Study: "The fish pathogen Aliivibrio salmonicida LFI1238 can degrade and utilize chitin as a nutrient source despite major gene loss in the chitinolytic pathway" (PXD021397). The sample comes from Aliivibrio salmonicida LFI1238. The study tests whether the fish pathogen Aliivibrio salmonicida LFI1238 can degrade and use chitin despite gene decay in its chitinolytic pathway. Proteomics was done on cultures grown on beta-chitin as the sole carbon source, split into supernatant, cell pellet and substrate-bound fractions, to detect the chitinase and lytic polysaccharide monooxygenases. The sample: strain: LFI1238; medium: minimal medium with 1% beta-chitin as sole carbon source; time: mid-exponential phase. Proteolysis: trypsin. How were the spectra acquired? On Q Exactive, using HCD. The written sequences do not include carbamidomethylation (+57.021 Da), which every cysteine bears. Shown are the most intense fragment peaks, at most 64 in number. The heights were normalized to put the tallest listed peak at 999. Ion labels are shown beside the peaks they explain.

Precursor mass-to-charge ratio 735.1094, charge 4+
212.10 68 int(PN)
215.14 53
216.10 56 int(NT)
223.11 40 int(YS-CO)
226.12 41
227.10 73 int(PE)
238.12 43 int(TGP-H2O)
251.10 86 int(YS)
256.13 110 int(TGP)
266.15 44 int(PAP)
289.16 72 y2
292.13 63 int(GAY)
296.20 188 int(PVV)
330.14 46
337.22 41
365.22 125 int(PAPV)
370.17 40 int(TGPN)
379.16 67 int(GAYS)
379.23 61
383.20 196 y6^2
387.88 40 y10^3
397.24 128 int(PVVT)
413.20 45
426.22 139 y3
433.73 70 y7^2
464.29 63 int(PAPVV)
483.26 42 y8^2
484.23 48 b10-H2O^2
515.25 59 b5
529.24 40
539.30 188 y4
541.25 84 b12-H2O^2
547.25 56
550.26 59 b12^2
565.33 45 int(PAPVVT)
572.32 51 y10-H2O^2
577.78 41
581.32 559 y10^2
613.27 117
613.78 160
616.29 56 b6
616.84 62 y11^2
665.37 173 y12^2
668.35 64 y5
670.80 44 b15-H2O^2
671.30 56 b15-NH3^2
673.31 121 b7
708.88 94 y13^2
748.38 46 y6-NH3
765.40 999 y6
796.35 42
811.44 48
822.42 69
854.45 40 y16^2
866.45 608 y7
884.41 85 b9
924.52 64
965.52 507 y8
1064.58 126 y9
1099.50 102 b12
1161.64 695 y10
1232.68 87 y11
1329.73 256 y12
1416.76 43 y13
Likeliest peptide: VGDKDTGPNTGGMGAYSPAPVVTPEIHNR (very high)
Mods: none
Elemental formula: C125H197N37O43S
Explained intensity: 89%
Bonds covered: 18 of 28
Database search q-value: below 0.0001
Source protein: Phosphoribosylamine--glycine ligase (purD, B6ENA9)
Taxon: Aliivibrio salmonicida